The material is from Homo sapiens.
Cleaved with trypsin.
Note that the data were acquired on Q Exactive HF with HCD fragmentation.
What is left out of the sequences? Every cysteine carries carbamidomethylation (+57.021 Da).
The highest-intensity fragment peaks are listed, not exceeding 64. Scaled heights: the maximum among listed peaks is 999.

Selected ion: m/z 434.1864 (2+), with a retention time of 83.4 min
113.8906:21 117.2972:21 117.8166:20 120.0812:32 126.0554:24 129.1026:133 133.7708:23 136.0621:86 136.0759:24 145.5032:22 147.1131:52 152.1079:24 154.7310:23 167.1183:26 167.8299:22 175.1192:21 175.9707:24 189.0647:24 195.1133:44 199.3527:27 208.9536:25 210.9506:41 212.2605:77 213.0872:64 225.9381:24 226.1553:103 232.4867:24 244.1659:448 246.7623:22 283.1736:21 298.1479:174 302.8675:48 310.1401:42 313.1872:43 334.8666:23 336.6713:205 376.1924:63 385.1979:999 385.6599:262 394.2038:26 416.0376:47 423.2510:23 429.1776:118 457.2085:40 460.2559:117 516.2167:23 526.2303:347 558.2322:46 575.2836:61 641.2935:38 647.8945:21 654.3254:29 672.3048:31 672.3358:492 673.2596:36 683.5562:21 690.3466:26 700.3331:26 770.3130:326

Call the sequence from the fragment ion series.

Neutral precursor mass: 866.358 Da, from m/z 434.1864 at charge 2+.

Reading the y ions from the C-terminus, with water plus a proton (19.018) as the start:
y1 147.1131: +128.0953 = K
y2 244.1659: +97.0528 = P
y(n) 558.2322: +314.0663 = an open gap
y(n) 673.2596: +115.0274 = D
y(n) 770.3130: +97.0534 = P
Subtract the last y ion from the whole peptide (MH+): 97.05 = P

b ladder as read from the N-terminus, with a proton (1.007) as the base:
b2 195.1133: +194.1060 = tentatively P + P
b3 310.1401: +115.0268 = D
b4 457.2085: +147.0684 = F
Subtract the last b ion from the whole peptide (MH+, less water): 392.15 = an open gap

Across the two ladders, b 457.2085 to the complement of y 244.1659: 167.00 = S(+79.97)

Calculated mass 866.358 Da; matched peptide PPDFS(ph)PK.

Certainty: 99%
Matched peaks:
120.08  immonium F
129.10  y1-H2O
147.11  y1
167.12  a2
195.11  b2
213.09  internal PD
226.16  y2-H2O
244.17  y2
310.14  b3
313.19  y3-H3PO4
336.67  y6-H3PO4++
385.20  precursor-H3PO4++
385.66  y6++
457.21  b4
460.26  y4-H3PO4
526.23  b5-H3PO4
558.23  y4
575.28  y5-H3PO4
672.34  y6-H3PO4
673.26  y5
770.31  y6